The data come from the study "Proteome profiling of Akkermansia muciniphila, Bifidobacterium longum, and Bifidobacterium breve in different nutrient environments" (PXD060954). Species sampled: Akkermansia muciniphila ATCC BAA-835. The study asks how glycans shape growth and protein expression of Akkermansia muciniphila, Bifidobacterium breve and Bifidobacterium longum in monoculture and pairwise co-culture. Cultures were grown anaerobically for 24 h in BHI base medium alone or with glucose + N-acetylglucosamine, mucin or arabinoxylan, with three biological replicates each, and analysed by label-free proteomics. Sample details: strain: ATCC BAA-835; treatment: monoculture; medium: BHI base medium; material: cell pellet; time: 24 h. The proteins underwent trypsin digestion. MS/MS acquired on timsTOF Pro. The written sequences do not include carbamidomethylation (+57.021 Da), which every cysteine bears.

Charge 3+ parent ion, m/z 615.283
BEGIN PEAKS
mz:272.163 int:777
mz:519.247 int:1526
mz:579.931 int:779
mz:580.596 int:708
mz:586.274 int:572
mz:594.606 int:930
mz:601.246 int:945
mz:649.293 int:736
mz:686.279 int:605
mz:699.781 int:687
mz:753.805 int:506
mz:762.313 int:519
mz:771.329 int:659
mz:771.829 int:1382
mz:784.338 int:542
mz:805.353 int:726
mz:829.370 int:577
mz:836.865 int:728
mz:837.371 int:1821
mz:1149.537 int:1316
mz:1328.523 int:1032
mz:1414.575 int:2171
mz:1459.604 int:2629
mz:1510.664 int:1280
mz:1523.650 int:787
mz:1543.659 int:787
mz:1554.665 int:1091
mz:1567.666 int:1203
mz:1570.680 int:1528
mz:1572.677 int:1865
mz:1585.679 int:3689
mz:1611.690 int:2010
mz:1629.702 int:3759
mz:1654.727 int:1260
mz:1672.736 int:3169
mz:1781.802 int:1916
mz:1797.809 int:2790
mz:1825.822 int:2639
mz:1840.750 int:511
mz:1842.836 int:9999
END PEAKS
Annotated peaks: 519.247 is y4; 1459.604 is y12; 1572.677 is y13 +I; 837.371 is y14++ +T; 272.163 is b3 +GIT; 1554.665 is y13-H2O
Putative peptide: GITISTAHVEYETENR with an aluminium ion in place of three protons (+23.958 Da); the site is not settled
Reliability: 40%